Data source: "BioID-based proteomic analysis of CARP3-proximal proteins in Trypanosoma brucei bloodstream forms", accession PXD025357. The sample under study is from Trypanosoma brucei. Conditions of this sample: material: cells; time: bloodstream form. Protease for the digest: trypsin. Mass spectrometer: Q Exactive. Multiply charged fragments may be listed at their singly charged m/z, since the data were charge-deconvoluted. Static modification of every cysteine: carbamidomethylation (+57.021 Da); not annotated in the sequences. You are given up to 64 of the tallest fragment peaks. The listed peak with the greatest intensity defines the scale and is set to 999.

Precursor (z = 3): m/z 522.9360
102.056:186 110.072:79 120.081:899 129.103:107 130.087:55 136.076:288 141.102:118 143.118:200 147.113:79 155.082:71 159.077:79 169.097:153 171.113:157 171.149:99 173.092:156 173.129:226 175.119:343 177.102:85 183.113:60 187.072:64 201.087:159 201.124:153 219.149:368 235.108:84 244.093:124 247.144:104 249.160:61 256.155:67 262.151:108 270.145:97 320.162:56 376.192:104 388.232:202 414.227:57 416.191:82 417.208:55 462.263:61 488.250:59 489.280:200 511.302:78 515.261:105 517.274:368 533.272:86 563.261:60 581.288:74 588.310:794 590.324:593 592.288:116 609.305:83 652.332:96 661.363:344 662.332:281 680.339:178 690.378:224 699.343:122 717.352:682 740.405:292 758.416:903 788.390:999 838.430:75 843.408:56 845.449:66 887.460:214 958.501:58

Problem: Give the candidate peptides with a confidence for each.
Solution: FVGGTFAVAEAENVR (99%)

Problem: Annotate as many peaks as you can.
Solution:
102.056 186 E immonium
110.072 79 ?
120.081 899 F immonium
129.103 107 ?
130.087 55 ?
136.076 288 ?
141.102 118 ?
143.118 200 internal-AV-CO
147.113 79 ?
155.082 71 ?
159.077 79 internal-GT
169.097 153 ?
171.113 157 internal-AV
171.149 99 ?
173.092 156 internal-AE-CO
173.129 226 ?
175.119 343 y1
177.102 85 ?
183.113 60 ?
187.072 64 ?
201.087 159 internal-AE
201.124 153 ?
219.149 368 a2
235.108 84 ?
244.093 124 internal-EN
247.144 104 b2
249.160 61 ?
256.155 67 ?
262.151 108 ?
270.145 97 ?
320.162 56 internal-TFA
376.192 104 ?
388.232 202 y3
414.227 57 ?
416.191 82 ?
417.208 55 ?
462.263 61 ?
488.250 59 ?
489.280 200 ?
511.302 78 ?
515.261 105 ?
517.274 368 y4
533.272 86 ?
563.261 60 ?
581.288 74 ?
588.310 794 y5
590.324 593 ?
592.288 116 ?
609.305 83 b6
652.332 96 ?
661.363 344 ?
662.332 281 b7-H2O
680.339 178 b7
690.378 224 ?
699.343 122 y6-H2O
717.352 682 y6
740.405 292 ?
758.416 903 ?
788.390 999 y7
838.430 75 ?
843.408 56 ?
845.449 66 ?
887.460 214 y8
958.501 58 y9

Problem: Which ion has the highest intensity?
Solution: For m/z 788.390, the assignment is y7: the last 7 residues (AEAENVR), charge 1+.

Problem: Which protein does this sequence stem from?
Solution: Retrotransposon hot spot (RHS) protein, putative (25N24.85, Q585H2), residues 84 to 98 (other genes whose proteins hold it: 3).

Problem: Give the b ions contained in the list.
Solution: b2, b6 and b7.